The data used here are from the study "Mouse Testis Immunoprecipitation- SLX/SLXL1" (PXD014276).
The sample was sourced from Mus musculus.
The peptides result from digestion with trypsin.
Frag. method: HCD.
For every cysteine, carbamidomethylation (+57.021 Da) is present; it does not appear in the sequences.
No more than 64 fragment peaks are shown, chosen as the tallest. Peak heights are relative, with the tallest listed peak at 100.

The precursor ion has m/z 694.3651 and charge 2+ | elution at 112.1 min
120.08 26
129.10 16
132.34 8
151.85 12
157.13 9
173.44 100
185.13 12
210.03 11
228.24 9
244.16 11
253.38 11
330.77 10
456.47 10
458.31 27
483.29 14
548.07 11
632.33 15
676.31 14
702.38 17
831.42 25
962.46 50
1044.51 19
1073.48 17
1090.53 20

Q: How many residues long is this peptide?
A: Length: 12 residues.

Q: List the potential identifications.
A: LAIQMEEN(+0.98)GILR (prob. 98%)

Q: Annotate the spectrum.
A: y8 at 962.46 | y4 at 458.31 | y7 at 831.42 | y9 at 1090.53 | y9-NH3 at 1073.48 | y6 at 702.38 | b2 at 185.13 | a2 at 157.13

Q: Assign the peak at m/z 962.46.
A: m/z: 962.46 | Ion: y8 | Description: the last 8 residues (MEENGILR), charge 1+

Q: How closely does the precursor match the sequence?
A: The m/z should be 694.3661 in theory, so the error is -1.5 ppm.

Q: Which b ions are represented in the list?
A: b2.

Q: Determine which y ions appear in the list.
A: y4, y6, y7, y8 and y9.